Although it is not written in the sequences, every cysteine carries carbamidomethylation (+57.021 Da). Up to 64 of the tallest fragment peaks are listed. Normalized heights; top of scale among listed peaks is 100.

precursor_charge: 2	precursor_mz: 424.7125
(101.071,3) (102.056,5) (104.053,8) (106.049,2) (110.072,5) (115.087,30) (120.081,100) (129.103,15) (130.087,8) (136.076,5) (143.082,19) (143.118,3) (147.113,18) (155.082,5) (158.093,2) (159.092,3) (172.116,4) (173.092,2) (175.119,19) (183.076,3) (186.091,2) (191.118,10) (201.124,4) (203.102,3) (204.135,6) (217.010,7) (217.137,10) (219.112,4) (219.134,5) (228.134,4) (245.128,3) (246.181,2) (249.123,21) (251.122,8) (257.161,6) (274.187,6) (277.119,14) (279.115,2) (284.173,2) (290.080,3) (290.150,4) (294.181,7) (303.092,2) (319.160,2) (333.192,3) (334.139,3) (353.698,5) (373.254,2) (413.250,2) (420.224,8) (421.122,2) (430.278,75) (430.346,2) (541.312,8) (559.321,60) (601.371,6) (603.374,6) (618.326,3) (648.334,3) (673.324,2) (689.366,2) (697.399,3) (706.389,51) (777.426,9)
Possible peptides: {"EADLSWK": "90%"}
Mods: none
Monoisotopic mass: 847.4076 Da
Mass error: +3.4 ppm
Intensity explained: 10%
Protein's organism: Homo sapiens
Annotated peaks:
a1: 102.056
y1-H2O: 129.103
y1-NH3: 130.087
y1: 147.113
W immonium: 159.092
a2: 173.092
b2-H2O: 183.076
y2: 333.192
y3: 420.224
y5: 648.334
Apparently also in the isolation window: AAFEGVVR, 2+, precursor 424.74. Ions: b2 143.082, y1 175.119, y2 274.187, b3 290.150, y3 373.254, y4 430.278, y5 559.321, y6 706.389, y7 777.426

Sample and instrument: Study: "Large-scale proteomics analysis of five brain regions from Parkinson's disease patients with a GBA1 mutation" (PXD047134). The sample is from Homo sapiens. Non-targeted proteomics of post-mortem brain tissue from Parkinson's disease patients with a GBA1 mutation, idiopathic Parkinson's disease patients and matched controls. The study asks how protein levels and pathways differ between these groups across five brain regions. Conditions of this sample: material: brain tissue; clinical group: idiopathic Parkinson's disease. Digested with trypsin. Instrument = Q Exactive HF; fragmentation = HCD.